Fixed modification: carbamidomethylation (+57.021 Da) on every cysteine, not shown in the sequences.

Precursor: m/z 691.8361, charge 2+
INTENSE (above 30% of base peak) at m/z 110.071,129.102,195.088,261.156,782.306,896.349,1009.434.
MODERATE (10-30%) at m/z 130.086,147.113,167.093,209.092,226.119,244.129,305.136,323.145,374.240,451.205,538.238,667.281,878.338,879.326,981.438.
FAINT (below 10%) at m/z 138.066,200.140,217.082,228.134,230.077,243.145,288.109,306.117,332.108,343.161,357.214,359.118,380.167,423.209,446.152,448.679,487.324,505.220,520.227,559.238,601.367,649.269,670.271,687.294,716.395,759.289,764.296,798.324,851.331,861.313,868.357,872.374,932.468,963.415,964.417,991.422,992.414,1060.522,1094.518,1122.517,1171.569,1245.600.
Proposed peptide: HGQGASEDNIINK
Est. probability: 99%
Mods: none | Chemical formula: C56H91N19O22 | Explained intensity: 90% | Bonds covered: 12 of 12 | Residues whose order the peaks leave open: none
Explained peaks: y1+ at 147.113, y2+ at 261.156, y3+ at 374.240, y4+ at 487.324, y5+ at 601.367, y6+ at 716.395, y8+ at 932.468, y10+ at 1060.522, y12+ at 1245.600, b2+ at 195.088, b3+ at 323.145, b4+ at 380.167, b5+ at 451.205, b6+ at 538.238, b7+ at 667.281, b8+ at 782.306, b9+ at 896.349, b9++ at 448.679, b10+ at 1009.434, b10++ at 505.220, b11+ at 1122.517, y1-H2O+ at 129.102, y1-NH3+ at 130.086, y2-H2O+ at 243.145, y2-NH3+ at 244.129, y3-NH3+ at 357.214, y11-NH3+ at 1171.569, b3-H2O+ at 305.136, b3-NH3+ at 306.117, b6-H2O+ at 520.227, b7-H2O+ at 649.269, b8-H2O+ at 764.296, b9-H2O+ at 878.338, b9-NH3+ at 879.326, b10-H2O+ at 991.422, b10-NH3+ at 992.414, a2+ at 167.093, a5+ at 423.209, a9+ at 868.357, a10+ at 981.438, a11+ at 1094.518, internal NI-CO at 200.140, internal SE at 217.082, internal NI at 228.134, internal DN at 230.077, internal SED at 332.108, internal DNI at 343.161, internal EDN at 359.118, internal SEDN at 446.152, H immonium at 110.071

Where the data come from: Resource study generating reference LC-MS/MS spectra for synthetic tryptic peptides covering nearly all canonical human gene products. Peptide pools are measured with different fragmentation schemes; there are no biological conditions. Sample details: run type: standard. The experiment used HCD for fragmentation. Source: synthetic peptides.